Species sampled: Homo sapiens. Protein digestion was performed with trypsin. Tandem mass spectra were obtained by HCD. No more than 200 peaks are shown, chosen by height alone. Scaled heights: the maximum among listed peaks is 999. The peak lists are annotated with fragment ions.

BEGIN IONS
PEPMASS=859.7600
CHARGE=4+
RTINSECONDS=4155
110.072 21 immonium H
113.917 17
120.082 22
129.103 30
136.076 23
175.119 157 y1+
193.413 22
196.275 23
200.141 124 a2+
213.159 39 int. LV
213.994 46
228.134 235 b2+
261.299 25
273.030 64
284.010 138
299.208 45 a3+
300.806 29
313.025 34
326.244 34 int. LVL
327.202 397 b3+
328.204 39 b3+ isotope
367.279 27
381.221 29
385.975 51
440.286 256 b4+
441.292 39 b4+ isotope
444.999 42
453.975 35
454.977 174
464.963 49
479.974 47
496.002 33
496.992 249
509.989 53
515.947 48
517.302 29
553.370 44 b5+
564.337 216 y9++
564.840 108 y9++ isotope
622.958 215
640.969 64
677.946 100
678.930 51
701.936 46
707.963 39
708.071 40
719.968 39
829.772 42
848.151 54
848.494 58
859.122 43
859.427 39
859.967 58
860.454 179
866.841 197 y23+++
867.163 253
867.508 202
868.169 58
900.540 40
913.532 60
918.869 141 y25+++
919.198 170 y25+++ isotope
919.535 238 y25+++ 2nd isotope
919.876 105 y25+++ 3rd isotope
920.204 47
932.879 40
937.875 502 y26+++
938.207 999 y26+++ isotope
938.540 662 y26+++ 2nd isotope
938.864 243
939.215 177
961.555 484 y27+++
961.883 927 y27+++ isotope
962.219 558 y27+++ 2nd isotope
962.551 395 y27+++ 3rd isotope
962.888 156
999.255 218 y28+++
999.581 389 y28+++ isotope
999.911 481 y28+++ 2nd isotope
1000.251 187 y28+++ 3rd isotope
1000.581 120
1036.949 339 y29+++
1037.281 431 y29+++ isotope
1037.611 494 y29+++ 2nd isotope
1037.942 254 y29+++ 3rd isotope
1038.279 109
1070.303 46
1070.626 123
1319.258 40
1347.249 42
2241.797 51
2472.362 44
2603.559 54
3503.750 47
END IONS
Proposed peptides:
1) NLVLIAGGVGINPLLSILRHAADLLREQANKR as its M+1 isotope: 0.90
Modified residues: none; Molecular formula: C152H264N48O42; Protein match: Oxidoreductase NAD-binding domain-containing protein 1 (OXNAD1, Q96HP4); Protein positions: 171-202; Measured neutral mass: 3435.011 Da (M+1 peak)